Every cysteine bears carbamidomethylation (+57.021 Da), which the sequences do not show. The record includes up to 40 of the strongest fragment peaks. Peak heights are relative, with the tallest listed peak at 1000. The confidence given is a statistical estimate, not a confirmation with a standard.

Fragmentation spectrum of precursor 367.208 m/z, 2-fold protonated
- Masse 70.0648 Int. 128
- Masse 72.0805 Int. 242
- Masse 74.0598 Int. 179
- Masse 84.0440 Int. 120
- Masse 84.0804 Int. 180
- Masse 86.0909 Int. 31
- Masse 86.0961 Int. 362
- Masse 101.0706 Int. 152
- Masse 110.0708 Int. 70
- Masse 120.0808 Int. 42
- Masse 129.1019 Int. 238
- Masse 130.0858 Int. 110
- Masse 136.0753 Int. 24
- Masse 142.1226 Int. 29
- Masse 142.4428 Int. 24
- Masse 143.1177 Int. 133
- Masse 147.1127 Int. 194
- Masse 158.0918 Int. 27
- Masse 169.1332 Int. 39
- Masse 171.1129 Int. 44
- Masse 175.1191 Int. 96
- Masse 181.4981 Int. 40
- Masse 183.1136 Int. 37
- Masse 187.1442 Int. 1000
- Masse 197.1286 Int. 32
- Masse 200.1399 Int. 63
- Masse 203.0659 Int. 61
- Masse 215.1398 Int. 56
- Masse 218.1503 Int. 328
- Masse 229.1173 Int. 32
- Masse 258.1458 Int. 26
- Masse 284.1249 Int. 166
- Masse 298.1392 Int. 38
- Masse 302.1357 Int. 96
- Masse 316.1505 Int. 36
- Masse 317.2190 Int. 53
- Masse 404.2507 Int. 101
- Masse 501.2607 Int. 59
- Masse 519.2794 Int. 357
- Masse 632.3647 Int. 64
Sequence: LTDSLGK, probability 0.95
Theoretical neutral mass: 732.4018 Da
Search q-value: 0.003
Fragment matches: {"immonium T": 74.0598, "immonium K-NH3": 84.0804, "immonium L/I": 86.0961, "y1-H2O+": 129.1019, "y1-NH3+": 130.0858, "internal LG-CO": 143.1177, "y1+": 147.1127, "internal LG": 171.1129, "a2+": 187.1442, "b2-H2O+": 197.1286, "internal DS": 203.0659, "b2+": 215.1398, "internal SLG": 258.1458, "internal DSL-H2O": 298.1392, "internal DSL": 316.1505, "y3+": 317.2190, "y4+": 404.2507, "y5+": 519.2794}

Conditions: Sample organism: Toxoplasma gondii ME49. Conditions of this sample: strain: ME49; extract: in-gel tryptic digest. The digestion used trypsin. Instrument | Orbitrap Eclipse.